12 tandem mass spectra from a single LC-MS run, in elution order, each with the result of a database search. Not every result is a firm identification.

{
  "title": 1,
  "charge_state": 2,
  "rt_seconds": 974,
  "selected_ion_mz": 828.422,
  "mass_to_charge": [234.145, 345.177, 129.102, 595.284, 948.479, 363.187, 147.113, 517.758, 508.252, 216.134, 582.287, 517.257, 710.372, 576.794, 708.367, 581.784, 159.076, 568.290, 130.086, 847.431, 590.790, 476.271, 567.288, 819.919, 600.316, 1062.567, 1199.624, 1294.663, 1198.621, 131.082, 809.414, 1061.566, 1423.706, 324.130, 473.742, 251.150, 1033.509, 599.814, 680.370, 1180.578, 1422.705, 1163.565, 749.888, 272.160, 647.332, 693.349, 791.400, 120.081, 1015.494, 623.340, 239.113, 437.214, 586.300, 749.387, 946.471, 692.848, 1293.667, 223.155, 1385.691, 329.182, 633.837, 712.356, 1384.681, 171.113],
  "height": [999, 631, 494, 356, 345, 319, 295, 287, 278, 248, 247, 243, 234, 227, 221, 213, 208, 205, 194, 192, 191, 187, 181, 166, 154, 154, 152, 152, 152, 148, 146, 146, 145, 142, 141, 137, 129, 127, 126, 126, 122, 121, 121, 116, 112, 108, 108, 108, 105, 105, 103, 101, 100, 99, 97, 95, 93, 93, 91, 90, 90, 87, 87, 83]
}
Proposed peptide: unassigned

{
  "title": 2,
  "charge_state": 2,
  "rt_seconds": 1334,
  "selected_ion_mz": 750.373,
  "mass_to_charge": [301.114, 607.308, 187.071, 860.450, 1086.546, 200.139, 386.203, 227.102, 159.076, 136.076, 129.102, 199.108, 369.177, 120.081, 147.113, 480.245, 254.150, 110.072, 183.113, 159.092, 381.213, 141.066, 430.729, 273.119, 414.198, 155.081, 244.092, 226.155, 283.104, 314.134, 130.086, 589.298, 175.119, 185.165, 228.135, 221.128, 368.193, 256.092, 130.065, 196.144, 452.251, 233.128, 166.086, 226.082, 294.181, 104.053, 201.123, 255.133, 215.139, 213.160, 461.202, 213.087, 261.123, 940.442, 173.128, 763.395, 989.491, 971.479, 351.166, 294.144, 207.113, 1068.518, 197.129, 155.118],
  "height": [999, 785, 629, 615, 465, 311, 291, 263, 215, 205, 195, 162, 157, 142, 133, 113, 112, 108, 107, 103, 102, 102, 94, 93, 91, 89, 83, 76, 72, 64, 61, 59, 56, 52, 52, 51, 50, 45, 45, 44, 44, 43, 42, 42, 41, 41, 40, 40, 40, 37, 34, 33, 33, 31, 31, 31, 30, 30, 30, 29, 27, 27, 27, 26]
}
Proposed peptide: no confident match

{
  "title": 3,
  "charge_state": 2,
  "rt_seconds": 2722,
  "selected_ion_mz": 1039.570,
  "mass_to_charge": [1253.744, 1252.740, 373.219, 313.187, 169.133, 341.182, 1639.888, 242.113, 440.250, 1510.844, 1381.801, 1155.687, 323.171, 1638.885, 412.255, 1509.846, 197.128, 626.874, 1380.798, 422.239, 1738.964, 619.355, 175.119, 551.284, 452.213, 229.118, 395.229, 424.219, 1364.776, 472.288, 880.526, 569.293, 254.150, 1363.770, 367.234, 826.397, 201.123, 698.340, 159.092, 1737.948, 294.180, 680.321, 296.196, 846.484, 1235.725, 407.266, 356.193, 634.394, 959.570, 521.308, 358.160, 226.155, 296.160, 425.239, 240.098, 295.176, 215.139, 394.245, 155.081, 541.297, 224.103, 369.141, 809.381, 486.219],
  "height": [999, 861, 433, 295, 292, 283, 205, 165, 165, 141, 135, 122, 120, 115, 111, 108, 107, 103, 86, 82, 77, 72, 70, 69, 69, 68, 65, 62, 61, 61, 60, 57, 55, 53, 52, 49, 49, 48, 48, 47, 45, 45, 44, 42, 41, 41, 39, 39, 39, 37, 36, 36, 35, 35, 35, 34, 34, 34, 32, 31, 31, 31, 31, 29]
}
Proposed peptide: SGPVVEEQPPVLNIFVPTR (high)
Explained peaks: 175.119 is y1 +R, 373.219 is y3 +PT, 472.288 is y4 +V, 619.355 is y5 +F, 846.484 is y7 +NI, 959.570 is y8 +L, 1155.687 is y10 +PV, 1252.740 is y11 +P, 626.874 is y11²⁺, 1380.798 is y12 +Q, 1509.846 is y13 +E, 1638.885 is y14 +E, 1737.948 is y15 +V, 242.113 is b3 +SGP, 341.182 is b4 +V, 440.250 is b5 +V, 569.293 is b6 +E, 698.340 is b7 +E, 826.397 is b8 +Q, 356.193 is y3-NH3, 521.308 is y9-NH3²⁺, 1235.725 is y11-NH3, 1363.770 is y12-NH3, 224.103 is b3-H2O, 323.171 is b4-H2O, 422.239 is b5-H2O, 551.284 is b6-H2O, 680.321 is b7-H2O, 313.187 is a4, 412.255 is a5, 541.297 is a6, 155.081 is internal GP, 169.133 is internal PV-CO, 197.128 is internal PV, 201.123 is internal VE-CO, 229.118 is internal VE, 254.150 is internal GPV, 294.180 is internal PPV, 296.196 is internal PVV, 358.160 is internal VEE, 407.266 is internal PPVL, 425.239 is internal PVVE, 452.213 is internal EQPP, 486.219 is internal VEEQ, 634.394 is internal PPVLNI, 1253.744 is y11 13C, 1364.776 is y12-NH3 13C, 1381.801 is y12 13C, 1510.844 is y13 13C, 1639.888 is y14 13C, 1738.964 is y15 13C

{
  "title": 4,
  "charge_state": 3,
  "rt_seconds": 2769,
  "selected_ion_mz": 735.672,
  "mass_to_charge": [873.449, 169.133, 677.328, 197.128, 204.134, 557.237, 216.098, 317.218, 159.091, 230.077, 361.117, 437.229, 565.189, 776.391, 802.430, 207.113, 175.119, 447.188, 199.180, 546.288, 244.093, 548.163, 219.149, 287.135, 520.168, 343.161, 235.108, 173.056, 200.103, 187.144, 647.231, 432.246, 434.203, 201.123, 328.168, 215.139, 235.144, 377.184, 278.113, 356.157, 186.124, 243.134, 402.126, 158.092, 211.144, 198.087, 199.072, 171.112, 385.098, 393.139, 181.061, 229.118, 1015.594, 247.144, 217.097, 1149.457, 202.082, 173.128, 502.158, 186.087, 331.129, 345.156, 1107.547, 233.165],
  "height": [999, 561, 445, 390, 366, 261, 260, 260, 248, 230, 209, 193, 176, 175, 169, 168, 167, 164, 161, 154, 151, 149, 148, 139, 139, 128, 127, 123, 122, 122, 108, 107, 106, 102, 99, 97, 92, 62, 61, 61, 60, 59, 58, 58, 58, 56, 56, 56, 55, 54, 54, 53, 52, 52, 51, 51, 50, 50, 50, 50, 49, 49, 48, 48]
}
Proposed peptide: GDDNYVFSQASFPVMNDLGK at M+1 (high)
Explained peaks: 204.134 is y2 +GK, 317.218 is y3 +L, 432.246 is y4 +D, 546.288 is y5 +N, 677.328 is y6 +M, 776.391 is y7 +V, 873.449 is y8 +P, 437.229 is y8²⁺, 1107.547 is y10 +SF, 173.056 is b2 +GD, 402.126 is b4 +DN, 565.189 is b5 +Y, 186.124 is y2-H2O, 385.098 is b4-NH3, 548.163 is b5-NH3, 647.231 is b6-NH3, 287.135 is internal SQA, 328.168 is internal PVM, 343.161 is internal NDL, 345.156 is internal VMN, 361.117 is internal MND, 377.184 is internal NYV, 393.139 is internal DNY, 434.203 is internal FSQA, 557.237 is internal PVMND

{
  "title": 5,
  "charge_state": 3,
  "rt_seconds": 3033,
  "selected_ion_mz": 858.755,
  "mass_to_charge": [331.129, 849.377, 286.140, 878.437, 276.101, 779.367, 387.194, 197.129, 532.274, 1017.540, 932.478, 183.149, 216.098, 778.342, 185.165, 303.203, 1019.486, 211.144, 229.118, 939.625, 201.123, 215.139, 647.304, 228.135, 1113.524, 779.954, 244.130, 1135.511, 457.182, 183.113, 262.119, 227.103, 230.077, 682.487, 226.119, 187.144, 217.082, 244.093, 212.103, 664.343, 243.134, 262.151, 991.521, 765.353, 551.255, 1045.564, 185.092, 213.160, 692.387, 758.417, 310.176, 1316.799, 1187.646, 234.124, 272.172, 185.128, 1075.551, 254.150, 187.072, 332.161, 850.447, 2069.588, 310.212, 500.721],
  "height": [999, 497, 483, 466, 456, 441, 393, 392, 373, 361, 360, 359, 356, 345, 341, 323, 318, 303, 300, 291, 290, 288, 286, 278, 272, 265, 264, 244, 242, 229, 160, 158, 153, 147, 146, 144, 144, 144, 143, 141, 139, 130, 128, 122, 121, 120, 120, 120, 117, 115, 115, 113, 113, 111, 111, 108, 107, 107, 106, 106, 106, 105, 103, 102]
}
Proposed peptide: GGSSLNASNDPLIVIDGLAMDNDGVK at M+2 (medium) / GGSSLNASN(deam)DPLIVIDGLAMDNDGVK at M+1 (very low) / GGSSLN(deam)ASNDPLIVIDGLAMDNDGVK at M+1 (very low)
A deamidated peptide is hard to tell from a heavier isotope of the unmodified one.
Explained peaks (top candidate): 303.203 is y3 +GVK, 532.274 is y5 +ND, 647.304 is y6 +D, 778.342 is y7 +M, 849.377 is y8 +A, 1019.486 is y10 +GL, 1113.524 is b12

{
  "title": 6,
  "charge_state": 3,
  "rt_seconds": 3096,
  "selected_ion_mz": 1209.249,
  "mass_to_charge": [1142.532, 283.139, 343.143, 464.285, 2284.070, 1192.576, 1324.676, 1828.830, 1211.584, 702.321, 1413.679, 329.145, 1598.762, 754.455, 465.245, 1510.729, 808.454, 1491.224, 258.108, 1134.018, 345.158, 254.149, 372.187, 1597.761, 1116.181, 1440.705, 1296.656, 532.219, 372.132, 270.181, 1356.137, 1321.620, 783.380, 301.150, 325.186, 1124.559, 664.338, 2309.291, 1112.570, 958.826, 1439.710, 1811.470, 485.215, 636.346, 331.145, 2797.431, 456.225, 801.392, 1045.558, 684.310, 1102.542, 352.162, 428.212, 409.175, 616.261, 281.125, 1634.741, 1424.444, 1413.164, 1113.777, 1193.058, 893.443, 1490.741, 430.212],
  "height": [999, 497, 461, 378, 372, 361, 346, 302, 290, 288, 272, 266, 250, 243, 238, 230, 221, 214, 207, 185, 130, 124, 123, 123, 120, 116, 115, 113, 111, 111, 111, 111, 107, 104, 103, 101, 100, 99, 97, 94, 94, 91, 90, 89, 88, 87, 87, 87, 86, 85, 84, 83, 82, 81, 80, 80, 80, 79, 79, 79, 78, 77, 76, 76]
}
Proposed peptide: AASAAC(cam)LGVLAEQVPNMIC(cam)ASADLSNSDKTDGFLK at M+1 (medium) / AASAAC(cam)LGVLAEQ(deam)VPNMIC(cam)ASADLSNSDKTDGFLK (very low)
A deamidated peptide is hard to tell from a heavier isotope of the unmodified one.
Explained peaks (top candidate): 464.285 is y4, 808.454 is y7 +KTD, 1124.559 is y10 +NSD, 1211.584 is y11 +S, 1324.676 is y12 +L, 1439.710 is y13 +D, 1510.729 is y14 +A, 1597.761 is y15 +S, 1828.830 is y17 +C(cam)A, 2284.070 is y21, 1142.532 is y21²⁺, 1356.137 is y25²⁺, 1490.741 is y28²⁺ +GVL, 301.150 is b4, 372.187 is b5 +A, 532.219 is b6 +C(cam), 702.321 is b8 +LG, 801.392 is b9 +V, 1134.018 is y21-NH3²⁺, 283.139 is b4-H2O, 684.310 is b8-H2O, 783.380 is b9-H2O, 258.108 is internal EQ, 270.181 is internal LGV, 325.186 is internal QVP, 329.145 is internal AEQ, 331.145 is internal C(cam)LG, 343.143 is internal PNM, 345.158 is internal AC(cam)L, 428.212 is internal AEQV, 430.212 is internal C(cam)LGV, 456.225 is internal PNMI, 616.261 is internal PNMIC(cam), 1440.705 is y13 13C, 1598.762 is y15 13C

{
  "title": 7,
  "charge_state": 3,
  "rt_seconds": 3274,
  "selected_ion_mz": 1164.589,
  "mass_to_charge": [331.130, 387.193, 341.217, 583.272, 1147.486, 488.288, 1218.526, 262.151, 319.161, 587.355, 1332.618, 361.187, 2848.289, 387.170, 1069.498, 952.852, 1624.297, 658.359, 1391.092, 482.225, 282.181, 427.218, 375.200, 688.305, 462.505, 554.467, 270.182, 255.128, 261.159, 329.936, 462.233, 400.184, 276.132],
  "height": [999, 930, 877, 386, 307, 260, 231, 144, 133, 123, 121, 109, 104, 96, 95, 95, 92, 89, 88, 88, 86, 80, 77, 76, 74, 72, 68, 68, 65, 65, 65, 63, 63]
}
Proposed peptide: NLIFVNPTVEVTNTNQFAGVLAGETNYTYDGK at M+2 (medium)
Explained peaks: 319.161 is y3 +DGK, 482.225 is y4 +Y, 583.272 is y5 +T, 1147.486 is y10, 1218.526 is y11 +A, 341.217 is b3 +NLI, 488.288 is b4 +F, 587.355 is b5 +V, 270.182 is internal GVL, 276.132 is internal FAG, 361.187 is internal FVN, 375.200 is internal FAGV, 427.218 is internal PTVE

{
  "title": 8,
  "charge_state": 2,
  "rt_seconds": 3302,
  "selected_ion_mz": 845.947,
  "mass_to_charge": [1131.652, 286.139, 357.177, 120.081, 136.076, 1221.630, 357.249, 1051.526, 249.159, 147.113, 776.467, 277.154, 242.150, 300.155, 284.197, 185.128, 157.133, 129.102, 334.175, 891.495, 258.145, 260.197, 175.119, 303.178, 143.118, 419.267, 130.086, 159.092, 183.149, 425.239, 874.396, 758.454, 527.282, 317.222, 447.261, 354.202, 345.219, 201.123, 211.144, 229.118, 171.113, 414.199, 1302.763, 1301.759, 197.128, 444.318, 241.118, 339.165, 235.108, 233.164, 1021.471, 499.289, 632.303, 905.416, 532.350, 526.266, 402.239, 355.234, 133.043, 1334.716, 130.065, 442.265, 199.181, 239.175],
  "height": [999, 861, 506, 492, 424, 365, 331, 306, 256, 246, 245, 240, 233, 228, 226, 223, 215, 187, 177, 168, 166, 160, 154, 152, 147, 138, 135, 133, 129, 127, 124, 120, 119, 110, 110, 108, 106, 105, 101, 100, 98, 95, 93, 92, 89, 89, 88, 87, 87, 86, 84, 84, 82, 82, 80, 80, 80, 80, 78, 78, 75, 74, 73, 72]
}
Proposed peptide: DGLALGIC(cam)N(deam)GFQALIK (high)
Explained peaks: 147.113 is y1 +K, 260.197 is y2 +I, 444.318 is y4 +AL, 776.467 is y7 +GFQ, 891.495 is y8 +N(deam), 1051.526 is y9 +C(cam), 526.266 is y9²⁺, 1221.630 is y11 +GI, 1334.716 is y12 +L, 286.139 is b3 +DGL, 357.177 is b4 +A, 527.282 is b6 +LG, 129.102 is y1-H2O, 130.086 is y1-NH3, 339.165 is b4-H2O, 258.145 is a3, 499.289 is a6, 242.150 is internal GLA, 284.197 is internal LGI, 355.234 is internal GLAL, 120.081 is imm. F, 133.043 is imm. C(cam)

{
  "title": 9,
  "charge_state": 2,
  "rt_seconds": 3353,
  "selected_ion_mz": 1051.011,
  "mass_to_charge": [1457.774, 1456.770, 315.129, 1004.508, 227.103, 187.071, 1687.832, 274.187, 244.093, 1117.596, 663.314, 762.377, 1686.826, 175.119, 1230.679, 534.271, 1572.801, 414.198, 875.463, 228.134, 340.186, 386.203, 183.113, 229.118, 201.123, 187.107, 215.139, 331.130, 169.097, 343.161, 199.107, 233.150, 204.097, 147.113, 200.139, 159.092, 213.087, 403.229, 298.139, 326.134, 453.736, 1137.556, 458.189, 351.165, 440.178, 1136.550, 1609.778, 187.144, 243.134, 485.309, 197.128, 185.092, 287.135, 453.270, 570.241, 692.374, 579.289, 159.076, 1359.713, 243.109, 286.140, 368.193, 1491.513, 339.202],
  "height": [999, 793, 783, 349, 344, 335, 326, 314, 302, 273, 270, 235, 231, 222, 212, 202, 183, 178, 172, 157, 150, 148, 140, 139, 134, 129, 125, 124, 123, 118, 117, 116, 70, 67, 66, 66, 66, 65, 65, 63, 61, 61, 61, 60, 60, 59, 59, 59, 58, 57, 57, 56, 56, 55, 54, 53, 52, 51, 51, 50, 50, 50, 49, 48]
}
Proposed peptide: ADQVDDPELIDLVEMEIR at M+1 (high)
Explained peaks: 175.119 is y1 +R, 1004.508 is y8, 1117.596 is y9 +I, 1230.679 is y10 +L, 1359.713 is y11 +E, 1456.770 is y12 +P, 1686.826 is y14 +DD, 187.071 is b2 +AD, 315.129 is b3 +Q, 414.198 is b4 +V, 159.076 is a2, 287.135 is a3, 386.203 is a4, 340.186 is internal PEL, 343.161 is internal DQV, 453.270 is internal PELI, 458.189 is internal DQVD, 1457.774 is y12 13C, 1687.832 is y14 13C

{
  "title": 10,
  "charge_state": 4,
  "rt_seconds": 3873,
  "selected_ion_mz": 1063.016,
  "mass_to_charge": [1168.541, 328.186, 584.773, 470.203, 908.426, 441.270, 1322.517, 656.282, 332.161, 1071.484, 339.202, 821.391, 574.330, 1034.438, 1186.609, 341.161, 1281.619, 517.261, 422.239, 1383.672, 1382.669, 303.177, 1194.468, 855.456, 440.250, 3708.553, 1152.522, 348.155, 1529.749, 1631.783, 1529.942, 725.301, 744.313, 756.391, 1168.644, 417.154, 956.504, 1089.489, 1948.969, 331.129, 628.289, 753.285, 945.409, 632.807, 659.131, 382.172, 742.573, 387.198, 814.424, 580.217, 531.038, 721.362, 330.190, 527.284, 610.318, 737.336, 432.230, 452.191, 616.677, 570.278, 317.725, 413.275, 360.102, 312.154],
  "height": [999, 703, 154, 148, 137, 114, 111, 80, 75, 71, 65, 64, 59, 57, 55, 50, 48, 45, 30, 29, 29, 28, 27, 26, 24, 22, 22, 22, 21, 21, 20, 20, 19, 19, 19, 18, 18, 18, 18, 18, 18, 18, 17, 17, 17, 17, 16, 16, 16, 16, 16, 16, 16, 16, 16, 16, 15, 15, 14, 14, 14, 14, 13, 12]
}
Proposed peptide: DLVIPGWEWSYQC(cam)QPQITSTQVTFTIPYSSC(cam)GTIQR at M+2 (fairly high)
Explained peaks: 303.177 is y2 +QR, 574.330 is y5 +GTI, 821.391 is y7 +SC(cam), 908.426 is y8 +S, 1071.484 is y9 +Y, 1168.541 is y10 +P, 584.773 is y10²⁺, 1281.619 is y11 +I, 1382.669 is y12 +T, 1529.749 is y13 +F, 328.186 is b3 +DLV, 441.270 is b4 +I, 632.807 is y11-NH3²⁺, 413.275 is a4, 339.202 is internal PQI, 341.161 is internal PGW, 348.155 is internal PYS, 417.154 is internal QC(cam)Q, 440.250 is internal PQIT, 470.203 is internal PGWE, 527.284 is internal PQITS, 580.217 is internal YQC(cam)Q, 656.282 is internal PGWEW, 1383.672 is y12 13C

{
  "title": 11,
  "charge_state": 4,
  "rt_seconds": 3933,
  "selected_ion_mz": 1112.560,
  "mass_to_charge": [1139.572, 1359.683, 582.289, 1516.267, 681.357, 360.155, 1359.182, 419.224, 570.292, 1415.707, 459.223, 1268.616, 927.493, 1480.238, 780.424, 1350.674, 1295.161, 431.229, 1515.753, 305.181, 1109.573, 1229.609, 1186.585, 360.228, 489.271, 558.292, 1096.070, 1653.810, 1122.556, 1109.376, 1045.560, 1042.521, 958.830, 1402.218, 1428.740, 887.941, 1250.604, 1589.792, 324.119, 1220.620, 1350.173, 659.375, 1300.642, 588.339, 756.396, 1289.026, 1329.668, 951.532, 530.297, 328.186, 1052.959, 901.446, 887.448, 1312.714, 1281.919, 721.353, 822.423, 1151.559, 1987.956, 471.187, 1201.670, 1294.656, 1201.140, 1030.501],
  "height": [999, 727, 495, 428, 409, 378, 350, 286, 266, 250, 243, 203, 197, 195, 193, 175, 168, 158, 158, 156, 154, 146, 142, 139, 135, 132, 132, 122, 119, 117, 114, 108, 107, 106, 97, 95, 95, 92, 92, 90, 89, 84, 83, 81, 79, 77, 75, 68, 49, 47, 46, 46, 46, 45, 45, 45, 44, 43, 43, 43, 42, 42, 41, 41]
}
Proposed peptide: FIVEVAWQAHFVTNMFIRPTAEELEAFEPDFVVYNASK at M+2 (fairly high)
Explained peaks: 305.181 is y3 +ASK, 419.224 is y4 +N, 582.289 is y5 +Y, 681.357 is y6 +V, 780.424 is y7 +V, 927.493 is y8 +F, 1042.521 is y9 +D, 1139.572 is y10 +P, 570.292 is y10²⁺, 1268.616 is y11 +E, 360.228 is b3 +FIV, 489.271 is b4 +E, 588.339 is b5 +V, 659.375 is b6 +A, 887.448 is b15²⁺, 1294.656 is b22²⁺, 1359.182 is b23²⁺ +E, 1480.238 is b25²⁺ +LE, 1515.753 is b26²⁺ +A, 1653.810 is b28²⁺ +FE, 1122.556 is y10-NH3, 1250.604 is y11-H2O, 756.396 is b13-NH3²⁺, 1350.173 is b23-H2O²⁺, 1350.674 is b23-NH3²⁺, 328.186 is internal VEV, 360.155 is internal PDF, 459.223 is internal PDFV, 558.292 is internal PDFVV, 721.353 is internal PDFVVY, 1295.161 is b22²⁺ 13C, 1359.683 is b23²⁺ 13C, 1516.267 is b26²⁺ 13C

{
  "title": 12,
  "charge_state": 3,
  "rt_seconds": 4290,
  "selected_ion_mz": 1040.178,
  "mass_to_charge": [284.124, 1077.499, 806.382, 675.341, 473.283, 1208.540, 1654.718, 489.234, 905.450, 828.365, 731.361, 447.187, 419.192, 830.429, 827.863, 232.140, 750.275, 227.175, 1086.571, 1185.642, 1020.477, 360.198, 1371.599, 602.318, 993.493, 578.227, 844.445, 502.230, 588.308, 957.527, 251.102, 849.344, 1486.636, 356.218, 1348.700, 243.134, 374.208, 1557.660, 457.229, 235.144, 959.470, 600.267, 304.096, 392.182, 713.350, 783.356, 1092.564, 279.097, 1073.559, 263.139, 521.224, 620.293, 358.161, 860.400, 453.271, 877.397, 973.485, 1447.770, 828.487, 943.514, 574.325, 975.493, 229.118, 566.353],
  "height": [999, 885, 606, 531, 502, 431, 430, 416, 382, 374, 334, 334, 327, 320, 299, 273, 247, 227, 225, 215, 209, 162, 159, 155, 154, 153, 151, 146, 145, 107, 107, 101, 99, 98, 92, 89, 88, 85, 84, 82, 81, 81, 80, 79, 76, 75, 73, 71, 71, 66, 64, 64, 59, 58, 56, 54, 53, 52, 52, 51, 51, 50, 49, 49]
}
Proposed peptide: ILEPIYDLEVYVP(ox)ADYMGDVMSDLQGR at M+1 (fairly high)
Explained peaks: 232.140 is y2 +GR, 360.198 is y3 +Q, 473.283 is y4 +L, 588.308 is y5 +D, 675.341 is y6 +S, 806.382 is y7 +M, 905.450 is y8 +V, 1020.477 is y9 +D, 1077.499 is y10 +G, 1208.540 is y11 +M, 1371.599 is y12 +Y, 1486.636 is y13 +D, 1557.660 is y14 +A, 227.175 is b2 +IL, 356.218 is b3 +E, 453.271 is b4 +P, 566.353 is b5 +I, 844.445 is b7 +YD, 957.527 is b8 +L, 1086.571 is b9 +E, 1185.642 is b10 +V, 1348.700 is b11 +Y, 1447.770 is b12 +V, 502.230 is y9-NH3²⁺, 229.118 is internal DL, 235.144 is internal VY-CO, 243.134 is internal LE, 251.102 is internal YD-CO, 263.139 is internal VY, 279.097 is internal YD, 304.096 is internal MGD, 358.161 is internal DLE, 374.208 is internal PIY, 392.182 is internal IYD, 447.187 is internal MSDL, 457.229 is internal DLEV, 489.234 is internal PIYD, 521.224 is internal YDLE, 602.318 is internal PIYDL, 731.361 is internal PIYDLE

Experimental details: Digestion was done with trypsin. Measured on Q Exactive (HCD).